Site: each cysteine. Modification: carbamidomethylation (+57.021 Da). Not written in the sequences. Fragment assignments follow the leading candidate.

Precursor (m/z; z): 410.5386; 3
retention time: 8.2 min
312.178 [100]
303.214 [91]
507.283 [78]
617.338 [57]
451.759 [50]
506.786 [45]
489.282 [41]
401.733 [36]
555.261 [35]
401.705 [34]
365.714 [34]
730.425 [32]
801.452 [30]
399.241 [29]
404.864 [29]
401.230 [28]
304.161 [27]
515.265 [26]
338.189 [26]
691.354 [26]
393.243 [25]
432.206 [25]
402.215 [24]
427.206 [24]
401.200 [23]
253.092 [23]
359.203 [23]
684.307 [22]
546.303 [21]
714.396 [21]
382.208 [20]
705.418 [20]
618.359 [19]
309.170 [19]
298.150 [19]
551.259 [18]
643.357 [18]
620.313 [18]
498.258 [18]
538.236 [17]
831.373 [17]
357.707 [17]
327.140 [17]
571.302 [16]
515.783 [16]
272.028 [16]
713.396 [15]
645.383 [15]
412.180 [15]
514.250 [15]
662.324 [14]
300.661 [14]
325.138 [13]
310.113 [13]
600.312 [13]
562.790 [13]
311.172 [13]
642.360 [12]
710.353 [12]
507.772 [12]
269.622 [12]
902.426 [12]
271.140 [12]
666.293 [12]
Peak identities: 312.178 y2, 555.261 y4, 399.241 b4, 404.864 p-NH3 3+, 427.206 y3, 684.307 y5, 546.303 b5, 382.208 b4-NH3, 551.259 y9 2+, 538.236 y4-NH3, 831.373 y6, 311.172 b3-NH3, 269.622 y4-NH3 2+, 902.426 y7, 271.140 internal-AQA, 666.293 y5-H2O
Potential peptides:
1. KAQAFEQDHR (very high, 99%)
Molecular formula: C52H80N18O17
Monoisotopic mass: 1228.5949 Da
Error: -0.7 ppm
Matched intensity: 24%
Cleavages seen: 7 of 9

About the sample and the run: Proteins were proteolysed with trypsin. These are HCD spectra acquired on Orbitrap Exploris 480.